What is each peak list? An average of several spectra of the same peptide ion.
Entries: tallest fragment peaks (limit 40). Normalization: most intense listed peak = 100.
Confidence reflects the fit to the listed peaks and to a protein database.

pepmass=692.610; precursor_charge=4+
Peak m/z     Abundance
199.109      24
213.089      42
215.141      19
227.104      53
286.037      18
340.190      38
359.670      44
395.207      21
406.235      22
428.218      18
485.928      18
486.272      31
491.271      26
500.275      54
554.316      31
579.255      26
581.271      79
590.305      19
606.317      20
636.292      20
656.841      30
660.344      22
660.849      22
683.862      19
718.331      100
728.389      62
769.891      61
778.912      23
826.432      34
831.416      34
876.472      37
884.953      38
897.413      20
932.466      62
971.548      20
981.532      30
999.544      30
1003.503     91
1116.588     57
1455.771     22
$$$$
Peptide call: IRKHFESTPDTPEIIATIHGEGYR, 99%
Modified residues: none | Chemical formula: C123H191N35O38 | Calculated monoisotopic mass: 2766.4089 Da | Cleavages seen: 12 of 23 | Protein's organism: Escherichia coli
Peaks accounted for: 199.11 is TP internal, 213.09 is PD internal, 215.14 is TI internal, 227.10 is PE internal, 340.19 is PEI internal, 359.67 is y6^2, 395.21 is y3, 406.24 is b6^2, 485.93 is y13^3, 491.27 is b8-H2O^2, 500.28 is b8^2, 581.27 is y5, 590.31 is y16^3, 606.32 is b10^2, 656.84 is b11^2, 718.33 is y6, 728.39 is y13^2, 769.89 is b13^2, 778.91 is y14^2, 826.43 is b14^2, 831.42 is y7, 884.95 is y16^2, 932.47 is y8, 971.55 is a8, 981.53 is b8-H2O, 999.54 is b8, 1003.50 is y9, 1116.59 is y10, 1455.77 is y13

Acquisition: Species: Escherichia coli. Peptide fragmentation: HCD.